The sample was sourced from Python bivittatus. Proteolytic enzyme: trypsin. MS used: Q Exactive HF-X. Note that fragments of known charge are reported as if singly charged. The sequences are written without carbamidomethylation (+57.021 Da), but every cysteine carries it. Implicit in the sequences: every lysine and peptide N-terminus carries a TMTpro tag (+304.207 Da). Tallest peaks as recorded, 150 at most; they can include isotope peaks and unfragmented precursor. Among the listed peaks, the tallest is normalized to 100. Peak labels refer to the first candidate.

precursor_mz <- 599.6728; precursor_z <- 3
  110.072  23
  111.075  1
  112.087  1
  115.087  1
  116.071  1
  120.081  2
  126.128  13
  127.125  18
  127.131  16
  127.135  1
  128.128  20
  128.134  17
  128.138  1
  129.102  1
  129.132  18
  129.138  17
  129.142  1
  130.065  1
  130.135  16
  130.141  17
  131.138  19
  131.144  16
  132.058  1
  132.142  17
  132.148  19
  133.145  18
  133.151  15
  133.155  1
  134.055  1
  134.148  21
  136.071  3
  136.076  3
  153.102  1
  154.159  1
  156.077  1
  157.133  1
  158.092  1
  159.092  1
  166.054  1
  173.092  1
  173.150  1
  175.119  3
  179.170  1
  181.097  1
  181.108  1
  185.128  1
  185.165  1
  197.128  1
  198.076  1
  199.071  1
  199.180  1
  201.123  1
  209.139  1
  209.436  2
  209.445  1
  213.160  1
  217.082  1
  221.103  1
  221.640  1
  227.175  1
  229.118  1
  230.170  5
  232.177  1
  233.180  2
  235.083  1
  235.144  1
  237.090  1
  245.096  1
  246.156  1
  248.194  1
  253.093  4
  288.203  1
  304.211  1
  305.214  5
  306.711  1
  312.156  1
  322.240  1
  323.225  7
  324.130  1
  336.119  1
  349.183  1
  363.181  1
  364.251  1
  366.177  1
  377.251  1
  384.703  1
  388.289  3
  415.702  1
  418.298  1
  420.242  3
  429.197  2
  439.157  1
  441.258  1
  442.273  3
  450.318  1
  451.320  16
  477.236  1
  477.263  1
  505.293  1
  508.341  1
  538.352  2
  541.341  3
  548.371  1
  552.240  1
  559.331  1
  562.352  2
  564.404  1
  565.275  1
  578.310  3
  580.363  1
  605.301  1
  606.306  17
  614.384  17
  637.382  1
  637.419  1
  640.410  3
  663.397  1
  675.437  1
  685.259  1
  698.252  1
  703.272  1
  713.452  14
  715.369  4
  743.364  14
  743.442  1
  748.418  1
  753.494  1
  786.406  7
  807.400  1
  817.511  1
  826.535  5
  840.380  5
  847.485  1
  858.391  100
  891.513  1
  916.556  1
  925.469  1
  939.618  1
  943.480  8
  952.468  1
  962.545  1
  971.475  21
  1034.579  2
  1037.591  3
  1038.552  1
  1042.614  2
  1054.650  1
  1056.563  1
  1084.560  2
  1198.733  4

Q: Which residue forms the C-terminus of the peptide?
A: The residue is lysine (K).

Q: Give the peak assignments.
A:
451.32 → y(1)
614.38 → y(2)
713.45 → y(3)
826.54 → y(4)
939.62 → y(5)
1054.65 → y(6)
420.24 → b(1)
477.26 → b(2)
606.31 → b(3)
743.36 → b(4)
858.39 → b(5)
971.48 → b(6)
1084.56 → b(7)
363.18 → b(4)-H2O^2
840.38 → b(5)-H2O
477.24 → b(6)-H2O^2
578.31 → a(3)
715.37 → a(4)
943.48 → a(6)
1056.56 → a(7)
185.17 → int. IV-CO
199.18 → int. LI-CO
201.12 → int. DL-CO
213.16 → int. IV
227.18 → int. LI
229.12 → int. DL
253.09 → int. HD
324.13 → int. GEH
366.18 → int. HDL
439.16 → int. GEHD
110.07 → immonium H
136.08 → immonium Y
305.21 → whole tag
126.13 → tag reporter
127.13 → tag reporter
127.13 → tag reporter
127.14 → tag reporter
128.13 → tag reporter
128.13 → tag reporter
128.14 → tag reporter
129.13 → tag reporter
129.14 → tag reporter
129.14 → tag reporter
130.14 → tag reporter
130.14 → tag reporter
131.14 → tag reporter
131.14 → tag reporter
132.14 → tag reporter
132.15 → tag reporter
133.15 → tag reporter
133.15 → tag reporter
133.16 → tag reporter
134.15 → tag reporter
111.08 → immonium H M+1

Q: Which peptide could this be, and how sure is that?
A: DGEHDLIVYK (very high, 99%)

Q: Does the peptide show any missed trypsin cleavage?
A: Zero.

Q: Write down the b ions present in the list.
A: b1, b2, b3, b4, b5, b6 and b7.

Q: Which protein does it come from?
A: Dedicator of cytokinesis protein 1 (LOC103052032, A0A9F5IN89), residues 656 to 665.